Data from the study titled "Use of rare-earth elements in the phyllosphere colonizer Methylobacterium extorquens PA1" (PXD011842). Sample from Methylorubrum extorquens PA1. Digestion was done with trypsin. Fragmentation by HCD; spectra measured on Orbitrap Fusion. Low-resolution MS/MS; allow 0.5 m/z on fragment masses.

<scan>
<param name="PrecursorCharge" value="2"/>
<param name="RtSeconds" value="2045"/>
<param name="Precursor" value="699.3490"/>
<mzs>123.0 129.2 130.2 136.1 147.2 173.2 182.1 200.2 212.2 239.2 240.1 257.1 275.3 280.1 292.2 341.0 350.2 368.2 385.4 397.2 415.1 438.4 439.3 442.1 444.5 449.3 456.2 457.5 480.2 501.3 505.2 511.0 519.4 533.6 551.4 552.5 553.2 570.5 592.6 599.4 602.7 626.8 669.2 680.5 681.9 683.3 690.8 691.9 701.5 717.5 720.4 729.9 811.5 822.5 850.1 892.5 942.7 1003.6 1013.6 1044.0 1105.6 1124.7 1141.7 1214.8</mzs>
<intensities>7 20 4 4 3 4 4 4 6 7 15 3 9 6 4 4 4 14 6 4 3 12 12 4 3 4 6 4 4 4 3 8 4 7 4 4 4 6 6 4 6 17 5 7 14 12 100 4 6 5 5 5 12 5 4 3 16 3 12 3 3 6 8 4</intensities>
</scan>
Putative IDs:
  QQQAMMELYKK, probability 99%
Mods: none; Chemical formula: C60H100N16O18S2; Share of listed intensity explained: 54%; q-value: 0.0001; Protein match: Membrane protein insertase YidC (yidC, A9W590); Location: 440-450; Stretches of unproven order: none
Matched peaks: y1 at 147.2, y2 at 275.3, y3 at 438.4, y4 at 551.4, y5 at 680.5, y6 at 811.5, y7 at 942.7, y8 at 1013.6, y9 at 1141.7, b4 at 456.2, y1-18 at 129.2, y9-17 at 1124.7, b2-18 at 239.2, b2-17 at 240.1, b3-17 at 368.2, b4-17 at 439.3, b9-18 at 1105.6, prec-18(2+) at 690.8, Y immonium at 136.1